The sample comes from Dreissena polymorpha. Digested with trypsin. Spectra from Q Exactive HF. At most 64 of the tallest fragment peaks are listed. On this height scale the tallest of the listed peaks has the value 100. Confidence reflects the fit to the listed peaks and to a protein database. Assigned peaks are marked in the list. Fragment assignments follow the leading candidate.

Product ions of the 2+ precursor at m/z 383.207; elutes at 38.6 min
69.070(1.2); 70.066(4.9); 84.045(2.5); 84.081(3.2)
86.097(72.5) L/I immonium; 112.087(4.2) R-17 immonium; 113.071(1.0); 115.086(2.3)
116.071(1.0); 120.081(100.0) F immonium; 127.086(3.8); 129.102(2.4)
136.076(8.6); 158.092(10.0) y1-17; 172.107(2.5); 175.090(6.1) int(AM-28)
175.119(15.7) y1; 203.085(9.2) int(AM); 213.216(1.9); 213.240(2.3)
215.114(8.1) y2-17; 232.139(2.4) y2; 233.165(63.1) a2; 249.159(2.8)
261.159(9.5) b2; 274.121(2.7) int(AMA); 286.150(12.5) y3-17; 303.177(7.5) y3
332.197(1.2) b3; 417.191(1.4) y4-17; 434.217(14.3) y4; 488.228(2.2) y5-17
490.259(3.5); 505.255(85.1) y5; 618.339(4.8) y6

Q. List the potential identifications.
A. FIAMAGR
Estimated probability: 0.99

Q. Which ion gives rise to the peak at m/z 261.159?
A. Peak m/z 261.159 -> b2: the first 2 residues (FI), charge 1+.